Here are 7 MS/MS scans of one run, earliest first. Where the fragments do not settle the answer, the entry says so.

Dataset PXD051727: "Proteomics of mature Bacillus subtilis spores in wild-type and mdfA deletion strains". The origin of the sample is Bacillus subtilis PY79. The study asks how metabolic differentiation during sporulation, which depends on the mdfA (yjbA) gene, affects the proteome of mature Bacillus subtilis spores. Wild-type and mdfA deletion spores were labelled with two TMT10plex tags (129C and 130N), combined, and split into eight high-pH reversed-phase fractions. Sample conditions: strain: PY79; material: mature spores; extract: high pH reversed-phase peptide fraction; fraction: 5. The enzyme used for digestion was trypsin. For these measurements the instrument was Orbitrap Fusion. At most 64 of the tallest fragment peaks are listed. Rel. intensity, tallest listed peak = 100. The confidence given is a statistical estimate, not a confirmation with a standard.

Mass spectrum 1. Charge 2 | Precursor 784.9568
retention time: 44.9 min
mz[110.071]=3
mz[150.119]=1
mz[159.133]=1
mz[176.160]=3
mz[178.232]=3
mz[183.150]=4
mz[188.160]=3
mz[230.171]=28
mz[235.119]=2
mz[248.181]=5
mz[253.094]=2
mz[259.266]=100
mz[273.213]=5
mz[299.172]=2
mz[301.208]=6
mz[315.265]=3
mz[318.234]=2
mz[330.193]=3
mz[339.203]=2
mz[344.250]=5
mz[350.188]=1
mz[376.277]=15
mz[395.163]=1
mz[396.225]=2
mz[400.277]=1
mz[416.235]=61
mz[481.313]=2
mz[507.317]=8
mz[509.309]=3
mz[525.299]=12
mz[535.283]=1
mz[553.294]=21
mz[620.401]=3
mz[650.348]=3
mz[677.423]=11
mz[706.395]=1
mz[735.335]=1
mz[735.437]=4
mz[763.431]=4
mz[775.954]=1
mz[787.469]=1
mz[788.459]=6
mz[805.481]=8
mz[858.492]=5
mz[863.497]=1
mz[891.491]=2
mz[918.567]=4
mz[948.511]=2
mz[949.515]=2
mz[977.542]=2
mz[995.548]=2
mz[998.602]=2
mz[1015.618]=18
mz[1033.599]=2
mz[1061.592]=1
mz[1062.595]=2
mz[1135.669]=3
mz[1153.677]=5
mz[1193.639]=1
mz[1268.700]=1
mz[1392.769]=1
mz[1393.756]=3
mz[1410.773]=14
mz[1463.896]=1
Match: [+229.1629]-ADHPIQGLMK[+229.1629] isolated at M+1
Conf.: 0.99
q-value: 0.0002
Matched peaks: 376.277 -> y1 +K[+229.1629], 507.317 -> y2 +M, 620.401 -> y3 +L, 677.423 -> y4 +G, 805.481 -> y5 +Q, 918.567 -> y6 +I, 1015.618 -> y7 +P, 301.208 -> b1 +[+229.1629]-A, 416.235 -> b2 +D, 553.294 -> b3 +H, 650.348 -> b4 +P, 763.431 -> b5 +I, 891.491 -> b6 +Q, 948.511 -> b7 +G, 1061.592 -> b8 +L, 788.459 -> y5-NH3, 535.283 -> b3-H2O, 273.213 -> a1, 525.299 -> a3, 735.437 -> a5, 863.497 -> a6, 1033.599 -> a8, 235.119 -> int(HP), 253.094 -> int(DH), 299.172 -> int(IQG), 339.203 -> int(PIQ), 396.225 -> int(PIQG), 509.309 -> int(PIQGL), 110.071 -> immonium H, 230.171 -> whole tag, 949.515 -> b7 13C, 1062.595 -> b8 13C

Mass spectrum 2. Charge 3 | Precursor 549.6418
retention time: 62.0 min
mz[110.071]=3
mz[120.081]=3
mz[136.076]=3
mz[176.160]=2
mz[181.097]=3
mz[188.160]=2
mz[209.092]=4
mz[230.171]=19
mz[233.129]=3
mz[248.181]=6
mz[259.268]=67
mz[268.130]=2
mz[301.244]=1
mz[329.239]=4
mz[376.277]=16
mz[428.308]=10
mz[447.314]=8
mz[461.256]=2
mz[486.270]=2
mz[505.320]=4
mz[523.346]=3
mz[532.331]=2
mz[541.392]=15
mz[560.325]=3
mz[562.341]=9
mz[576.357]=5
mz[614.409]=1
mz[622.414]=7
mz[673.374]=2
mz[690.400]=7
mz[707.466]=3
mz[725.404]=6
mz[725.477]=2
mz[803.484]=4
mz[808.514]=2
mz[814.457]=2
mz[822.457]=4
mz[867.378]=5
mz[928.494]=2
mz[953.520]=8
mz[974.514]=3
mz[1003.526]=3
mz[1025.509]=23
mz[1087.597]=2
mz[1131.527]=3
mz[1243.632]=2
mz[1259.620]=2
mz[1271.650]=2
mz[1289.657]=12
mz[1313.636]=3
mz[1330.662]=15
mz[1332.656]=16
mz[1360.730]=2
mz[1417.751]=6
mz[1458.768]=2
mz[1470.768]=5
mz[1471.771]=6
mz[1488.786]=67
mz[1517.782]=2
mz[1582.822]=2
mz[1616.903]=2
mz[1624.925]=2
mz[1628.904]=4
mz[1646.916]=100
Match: [+229.1629]-GSSVISGADVFK[+229.1629] and a sodium ion in place of a proton (+21.982 Da), position not fixed by the fragments
Conf.: 0.40
Matched peaks: 376.277 -> y1 +K[+229.1629], 523.346 -> y2 +F, 622.414 -> y3 +V, 974.514 -> y7, 1087.597 -> y8 +I, 1360.730 -> y11 +SSV, 461.256 -> b3 +[+229.1629]-GSS, 560.325 -> b4 +V, 1025.509 -> b9, 1271.650 -> b11 +VF, 532.331 -> a4, 1646.916 -> parent, 120.081 -> immonium F, 230.171 -> whole tag

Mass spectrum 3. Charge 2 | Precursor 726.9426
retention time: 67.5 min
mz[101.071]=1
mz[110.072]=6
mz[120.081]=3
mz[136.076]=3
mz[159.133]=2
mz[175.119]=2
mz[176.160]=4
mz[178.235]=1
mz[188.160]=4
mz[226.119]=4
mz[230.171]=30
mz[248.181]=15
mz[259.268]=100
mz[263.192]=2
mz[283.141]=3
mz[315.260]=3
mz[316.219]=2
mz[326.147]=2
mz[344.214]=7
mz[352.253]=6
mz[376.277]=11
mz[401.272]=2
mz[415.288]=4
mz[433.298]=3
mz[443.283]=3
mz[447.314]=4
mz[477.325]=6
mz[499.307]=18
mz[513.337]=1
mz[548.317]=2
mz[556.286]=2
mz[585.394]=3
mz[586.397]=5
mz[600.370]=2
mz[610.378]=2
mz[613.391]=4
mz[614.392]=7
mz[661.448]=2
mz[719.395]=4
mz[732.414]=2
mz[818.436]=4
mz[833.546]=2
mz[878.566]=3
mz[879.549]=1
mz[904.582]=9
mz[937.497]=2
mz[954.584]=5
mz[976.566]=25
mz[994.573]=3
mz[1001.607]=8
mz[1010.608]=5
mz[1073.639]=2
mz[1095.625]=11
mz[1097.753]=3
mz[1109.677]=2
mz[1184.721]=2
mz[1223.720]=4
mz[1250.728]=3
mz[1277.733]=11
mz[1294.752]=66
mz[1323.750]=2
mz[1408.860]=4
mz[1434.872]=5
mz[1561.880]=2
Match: [+229.1629]-NVGILLDTK[+229.1629], carrying a sodium ion in place of a proton (+21.982 Da) at an undetermined site
Conf.: 0.40
Matched peaks: 376.277 -> y1 +K[+229.1629], 477.325 -> y2 +T, 1010.608 -> y7, 1109.677 -> y8 +V, 344.214 -> b1 +[+229.1629]-N, 443.283 -> b2 +V, 613.391 -> b4 +GI, 976.566 -> b7 +LLD[+21.9819], 316.219 -> a1, 415.288 -> a2, 585.394 -> a4, 230.171 -> whole tag

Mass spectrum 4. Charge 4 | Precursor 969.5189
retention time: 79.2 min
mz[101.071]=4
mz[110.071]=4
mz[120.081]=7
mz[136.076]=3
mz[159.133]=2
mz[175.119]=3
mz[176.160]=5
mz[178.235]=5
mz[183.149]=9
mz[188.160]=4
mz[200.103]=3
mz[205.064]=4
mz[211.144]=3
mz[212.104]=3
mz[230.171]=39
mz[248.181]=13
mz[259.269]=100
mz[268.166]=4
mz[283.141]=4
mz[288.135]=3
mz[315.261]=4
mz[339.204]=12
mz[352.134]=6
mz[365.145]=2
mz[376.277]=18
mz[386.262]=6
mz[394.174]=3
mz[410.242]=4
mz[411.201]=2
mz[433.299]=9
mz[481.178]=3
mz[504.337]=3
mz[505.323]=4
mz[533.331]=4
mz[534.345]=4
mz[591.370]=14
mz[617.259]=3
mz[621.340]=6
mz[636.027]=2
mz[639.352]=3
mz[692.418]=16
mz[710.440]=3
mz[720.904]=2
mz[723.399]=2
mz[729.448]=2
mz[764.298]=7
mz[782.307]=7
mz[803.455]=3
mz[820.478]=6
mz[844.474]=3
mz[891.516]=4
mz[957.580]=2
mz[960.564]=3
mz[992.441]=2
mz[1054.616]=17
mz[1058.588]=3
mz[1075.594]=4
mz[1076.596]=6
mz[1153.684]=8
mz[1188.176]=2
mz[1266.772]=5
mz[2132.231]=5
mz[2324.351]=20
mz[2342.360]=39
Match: M[+15.9949]GFEEATPIQAQTIPLGLSNK[+229.1629]DVIGQAQTGTGK[+229.1629]
Conf.: 0.90
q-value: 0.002
Matched peaks: 376.277 -> y1 +K[+229.1629], 433.299 -> y2 +G, 534.345 -> y3 +T, 591.370 -> y4 +G, 692.418 -> y5 +T, 820.478 -> y6 +Q, 891.516 -> y7 +A, 1076.596 -> y9 +GQ, 2132.231 -> y17, 2342.360 -> y19 +PL, 205.064 -> b2 +M[+15.9949]G, 352.134 -> b3 +F, 481.178 -> b4 +E, 782.307 -> b7 +EAT, 992.441 -> b9 +PI, 803.455 -> y6-NH3, 1058.588 -> y9-H2O, 2324.351 -> y19-H2O, 288.135 -> b3-CH4SO, 617.259 -> b6-CH4SO, 764.298 -> b7-H2O, 268.166 -> int(PLG), 339.204 -> int(PIQ), 410.242 -> int(PIQA), 639.352 -> int(PIQAQT), 101.071 -> immonium Q, 120.081 -> immonium F, 230.171 -> whole tag

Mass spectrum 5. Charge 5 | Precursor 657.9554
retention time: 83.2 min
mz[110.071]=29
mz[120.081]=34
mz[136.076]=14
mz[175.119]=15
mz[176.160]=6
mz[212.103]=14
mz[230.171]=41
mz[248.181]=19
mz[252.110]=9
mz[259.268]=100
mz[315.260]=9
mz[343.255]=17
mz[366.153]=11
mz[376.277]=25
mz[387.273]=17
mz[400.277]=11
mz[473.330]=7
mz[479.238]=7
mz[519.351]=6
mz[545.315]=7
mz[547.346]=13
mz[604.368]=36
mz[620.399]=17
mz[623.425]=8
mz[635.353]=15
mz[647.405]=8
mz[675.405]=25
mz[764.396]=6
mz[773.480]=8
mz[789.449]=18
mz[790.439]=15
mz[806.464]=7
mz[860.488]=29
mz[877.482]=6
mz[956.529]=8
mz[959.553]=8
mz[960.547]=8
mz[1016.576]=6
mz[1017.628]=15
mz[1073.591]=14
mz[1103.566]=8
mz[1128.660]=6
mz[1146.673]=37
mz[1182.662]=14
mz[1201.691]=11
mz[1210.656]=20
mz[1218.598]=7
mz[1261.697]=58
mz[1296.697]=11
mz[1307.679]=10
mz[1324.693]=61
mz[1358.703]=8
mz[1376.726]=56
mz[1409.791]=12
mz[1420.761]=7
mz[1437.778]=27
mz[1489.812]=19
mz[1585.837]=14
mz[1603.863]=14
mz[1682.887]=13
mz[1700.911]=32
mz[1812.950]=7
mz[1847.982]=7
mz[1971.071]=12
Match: [+229.1629]-IGFGANAVGGHNLFPNLN[+0.9840]DETGK[+229.1629]DLVR isolated at M+1
Conf.: 0.90
Matched peaks: 175.119 -> y1 +R, 387.273 -> y3 +LV, 1017.628 -> y7, 1146.673 -> y8 +E, 1261.697 -> y9 +D, 1376.726 -> y10 +N[+0.9840], 1489.812 -> y11 +L, 1603.863 -> y12 +N, 1700.911 -> y13 +P, 1847.982 -> y14 +F, 343.255 -> b1 +[+229.1629]-I, 400.277 -> b2 +G, 547.346 -> b3 +F, 604.368 -> b4 +G, 675.405 -> b5 +A, 789.449 -> b6 +N, 860.488 -> b7 +A, 959.553 -> b8 +V, 1016.576 -> b9 +G, 1073.591 -> b10 +G, 1210.656 -> b11 +H, 1324.693 -> b12 +N, 1437.778 -> b13 +L, 1128.660 -> y8-H2O, 1358.703 -> y10-H2O, 1585.837 -> y12-H2O, 1682.887 -> y13-H2O, 1307.679 -> b12-NH3, 1420.761 -> b13-NH3, 315.260 -> a1, 519.351 -> a3, 647.405 -> a5, 1182.662 -> a11, 1296.697 -> a12, 1409.791 -> a13, 212.103 -> int(PN), 252.110 -> int(HN), 366.153 -> int(GGHN), 110.071 -> immonium H, 120.081 -> immonium F, 230.171 -> whole tag

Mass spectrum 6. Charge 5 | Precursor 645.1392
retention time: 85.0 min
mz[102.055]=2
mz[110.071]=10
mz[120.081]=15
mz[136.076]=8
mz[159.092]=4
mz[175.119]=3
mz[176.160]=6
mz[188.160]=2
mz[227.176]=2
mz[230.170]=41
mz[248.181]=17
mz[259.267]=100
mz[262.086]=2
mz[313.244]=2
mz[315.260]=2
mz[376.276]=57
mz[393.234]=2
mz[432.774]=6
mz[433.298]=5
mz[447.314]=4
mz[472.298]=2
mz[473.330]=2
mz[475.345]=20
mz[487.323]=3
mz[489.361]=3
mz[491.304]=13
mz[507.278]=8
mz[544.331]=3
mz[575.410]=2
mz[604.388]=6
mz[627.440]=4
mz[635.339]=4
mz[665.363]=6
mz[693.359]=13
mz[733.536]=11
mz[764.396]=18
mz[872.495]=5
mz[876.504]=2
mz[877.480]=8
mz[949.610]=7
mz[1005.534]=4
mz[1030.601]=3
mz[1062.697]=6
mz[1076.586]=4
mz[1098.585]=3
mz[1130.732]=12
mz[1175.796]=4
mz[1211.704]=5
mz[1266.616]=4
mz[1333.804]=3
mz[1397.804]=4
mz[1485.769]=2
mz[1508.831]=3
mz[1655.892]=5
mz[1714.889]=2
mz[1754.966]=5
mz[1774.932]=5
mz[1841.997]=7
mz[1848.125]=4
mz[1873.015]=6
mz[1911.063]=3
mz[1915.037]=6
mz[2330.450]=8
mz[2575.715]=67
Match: [+229.1629]-YNWALQNM[+15.9949]ISVEESK[+229.1629]DSFLDK[+229.1629] isolated at M+1
Conf.: 0.85
Next best: [+229.1629]-YNWALQN[+0.9840]M[+15.9949]ISVEESK[+229.1629]DSFLDK[+229.1629], probability 0.15
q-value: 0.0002
Matched peaks (top candidate): 376.276 -> y1 +K[+229.1629], 491.304 -> y2 +D, 604.388 -> y3 +L, 1397.804 -> y8, 1655.892 -> y10 +EE, 1754.966 -> y11 +V, 1841.997 -> y12 +S, 393.234 -> b1 +[+229.1629]-Y, 507.278 -> b2 +N, 693.359 -> b3 +W, 764.396 -> b4 +A, 877.480 -> b5 +L, 1005.534 -> b6 +Q, 1266.616 -> b8 +NM[+15.9949], 1508.831 -> y9-H2O, 665.363 -> a3, 102.055 -> immonium E, 120.081 -> immonium F, 136.076 -> immonium Y, 159.092 -> immonium W, 230.170 -> whole tag

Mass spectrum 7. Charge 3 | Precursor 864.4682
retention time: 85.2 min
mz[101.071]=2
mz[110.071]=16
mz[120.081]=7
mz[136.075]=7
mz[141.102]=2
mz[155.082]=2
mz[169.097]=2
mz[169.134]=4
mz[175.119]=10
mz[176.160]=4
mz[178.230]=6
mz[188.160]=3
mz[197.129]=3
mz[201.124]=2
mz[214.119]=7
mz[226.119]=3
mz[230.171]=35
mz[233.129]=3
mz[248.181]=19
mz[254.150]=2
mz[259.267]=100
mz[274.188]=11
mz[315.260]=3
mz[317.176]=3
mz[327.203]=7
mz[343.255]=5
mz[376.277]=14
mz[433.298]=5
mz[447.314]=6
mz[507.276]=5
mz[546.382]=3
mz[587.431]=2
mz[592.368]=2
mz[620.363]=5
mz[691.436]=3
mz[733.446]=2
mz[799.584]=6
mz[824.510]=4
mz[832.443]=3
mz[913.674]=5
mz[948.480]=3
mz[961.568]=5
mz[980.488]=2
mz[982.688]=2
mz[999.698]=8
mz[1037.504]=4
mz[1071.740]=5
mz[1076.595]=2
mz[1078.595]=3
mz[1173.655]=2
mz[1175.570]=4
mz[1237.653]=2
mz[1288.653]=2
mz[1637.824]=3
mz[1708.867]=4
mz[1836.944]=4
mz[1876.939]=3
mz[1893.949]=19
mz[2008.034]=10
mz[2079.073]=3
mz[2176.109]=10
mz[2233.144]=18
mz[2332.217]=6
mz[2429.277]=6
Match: [+229.1629]-IPDIVGHM[+15.9949]EIMFNDATIAK[+229.1629] isolated at M+2
Conf.: 0.60
Next best: [+229.1629]-IPDIVGHMEIM[+15.9949]FNDATIAK[+229.1629] isolated at M+2, probability 0.05
Matched peaks (top candidate): 376.277 -> y1 +K[+229.1629], 447.314 -> y2 +A, 343.255 -> b1 +[+229.1629]-I, 824.510 -> b6, 961.568 -> b7 +H, 1237.653 -> b9 +M[+15.9949]E, 1173.655 -> b9-CH4SO, 2079.073 -> b17-CH4SO, 315.260 -> a1, 110.071 -> immonium H, 120.081 -> immonium F, 230.171 -> whole tag